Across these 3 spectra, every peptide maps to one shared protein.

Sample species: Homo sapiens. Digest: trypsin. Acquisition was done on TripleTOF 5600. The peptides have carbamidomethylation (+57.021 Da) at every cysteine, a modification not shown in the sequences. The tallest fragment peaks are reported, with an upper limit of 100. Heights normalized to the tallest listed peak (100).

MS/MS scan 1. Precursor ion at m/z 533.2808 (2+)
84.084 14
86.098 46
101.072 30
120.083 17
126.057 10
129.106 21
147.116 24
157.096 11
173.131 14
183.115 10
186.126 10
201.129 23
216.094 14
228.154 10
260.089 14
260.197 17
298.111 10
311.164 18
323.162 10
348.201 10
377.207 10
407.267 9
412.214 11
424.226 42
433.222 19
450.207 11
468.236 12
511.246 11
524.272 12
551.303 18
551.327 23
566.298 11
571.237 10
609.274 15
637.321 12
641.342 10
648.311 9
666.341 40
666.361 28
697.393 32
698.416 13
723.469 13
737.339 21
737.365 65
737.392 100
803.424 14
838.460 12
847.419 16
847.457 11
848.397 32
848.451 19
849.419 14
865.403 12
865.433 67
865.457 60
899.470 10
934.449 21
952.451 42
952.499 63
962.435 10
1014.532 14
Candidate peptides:
1) LSQADGSFLK | 0.99
Labelled peaks: immonium L/I 86.10, immonium Q 101.07, immonium F 120.08, a2+ 173.13, b2-H2O+ 183.12, DGS internal 260.09, y2+ 260.20, y3+ 407.27, y8-H2O++ 424.23, y8++ 433.22, y9-NH3++ 468.24, prec-H2O++ 524.27, y5+ 551.33, y6+ 666.34, y7+ 737.39, y8-H2O+ 847.42, y8+ 865.43, y9-H2O+ 934.45

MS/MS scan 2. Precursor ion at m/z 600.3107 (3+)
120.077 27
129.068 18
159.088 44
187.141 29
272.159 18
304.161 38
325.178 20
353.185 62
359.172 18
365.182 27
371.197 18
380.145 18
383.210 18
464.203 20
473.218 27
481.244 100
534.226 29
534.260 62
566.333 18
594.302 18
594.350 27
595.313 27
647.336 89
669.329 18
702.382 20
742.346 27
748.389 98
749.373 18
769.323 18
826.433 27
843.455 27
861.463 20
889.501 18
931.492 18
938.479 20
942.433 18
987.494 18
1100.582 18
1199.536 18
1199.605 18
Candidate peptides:
1) (-17.03)-QLQQLSAWLTLTEER | 0.99
Labelled peaks: y2+ 304.16, b3+ 353.19, b4+ 481.24, y4+ 534.26, prec-H2O+++ 594.30, y5+ 647.34, y6+ 748.39, y7-H2O+ 843.46, y7+ 861.46, b8+ 938.48, y9-H2O+ 1100.58

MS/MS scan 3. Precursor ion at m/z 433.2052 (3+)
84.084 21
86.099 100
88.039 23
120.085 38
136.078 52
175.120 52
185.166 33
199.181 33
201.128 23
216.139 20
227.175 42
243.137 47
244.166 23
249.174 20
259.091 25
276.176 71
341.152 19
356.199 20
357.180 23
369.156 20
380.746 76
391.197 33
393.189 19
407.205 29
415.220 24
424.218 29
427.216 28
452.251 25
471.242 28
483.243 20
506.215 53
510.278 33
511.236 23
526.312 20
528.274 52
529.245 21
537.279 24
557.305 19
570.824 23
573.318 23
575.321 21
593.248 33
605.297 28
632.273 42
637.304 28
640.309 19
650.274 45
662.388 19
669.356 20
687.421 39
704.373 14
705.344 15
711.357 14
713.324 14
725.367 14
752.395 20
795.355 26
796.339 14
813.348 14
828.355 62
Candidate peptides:
1) LLEEYGSDDTR | 0.90
Labelled peaks: immonium L/I 86.10, immonium D 88.04, immonium Y 136.08, y1+ 175.12, a2+ 199.18, b2+ 227.18, y3+ 391.20, y4+ 506.22, y5+ 593.25, y6-H2O+ 632.27, y6+ 650.27, b6+ 705.34, y7+ 813.35

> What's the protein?
Utrophin (UTRN, P46939).